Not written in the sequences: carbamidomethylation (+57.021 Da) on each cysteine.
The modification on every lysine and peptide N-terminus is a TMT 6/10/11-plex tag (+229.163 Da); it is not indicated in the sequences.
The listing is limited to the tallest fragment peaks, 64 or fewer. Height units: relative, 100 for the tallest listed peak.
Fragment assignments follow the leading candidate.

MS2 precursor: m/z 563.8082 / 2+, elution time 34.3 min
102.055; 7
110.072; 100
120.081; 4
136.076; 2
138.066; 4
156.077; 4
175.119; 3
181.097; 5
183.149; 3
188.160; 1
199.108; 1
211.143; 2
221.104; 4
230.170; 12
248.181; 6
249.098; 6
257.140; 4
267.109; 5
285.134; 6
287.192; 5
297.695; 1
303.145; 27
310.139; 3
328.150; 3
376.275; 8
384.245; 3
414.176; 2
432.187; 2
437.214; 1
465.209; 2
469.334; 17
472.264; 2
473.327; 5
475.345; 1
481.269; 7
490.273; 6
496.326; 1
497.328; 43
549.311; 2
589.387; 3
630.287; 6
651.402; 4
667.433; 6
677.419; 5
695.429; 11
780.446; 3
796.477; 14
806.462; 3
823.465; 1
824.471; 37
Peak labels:
imm. H 110.07
b3 497.33
b6 824.47
y2 303.15
a3 469.33
a6 796.48
whole tag 230.17
b5 695.43
b7^2+ 481.27
imm. E 102.06
y5 630.29
int EH-18 249.10
y2-18 285.13
a5 667.43
b1 287.19
int EH 267.11
b5-18 677.42
int PT-18 181.10
imm. F 120.08
int PI-28 183.15
int PTE 328.15
b6-18 806.46
b2 384.25
int PTE-18 310.14
b7-18^2+ 472.26
y3 432.19
int PTEH 465.21
y3-18 414.18
int PI 211.14
int PT 199.11
ID: GPIPTEHF
Estimated probability: 98%
Alternatives: nothing close
PTMs: only the fixed ones; Molecular formula: C50[13C]4H80N11[15N]O14; Monoisotopic mass: 1125.6021 Da; Precursor mass error: -0.3 ppm; Share of listed intensity explained: 85%; Backbone bonds with an ion: 6 of 7; Residues whose order the peaks leave open: P4-T5

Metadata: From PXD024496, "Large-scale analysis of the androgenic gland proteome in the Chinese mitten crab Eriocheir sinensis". Biological source: Eriocheir sinensis. Conditions of this sample: material: androgenic gland. The proteins had been digested by trypsin. Recorded with HCD fragmentation (instrument: Q Exactive HF).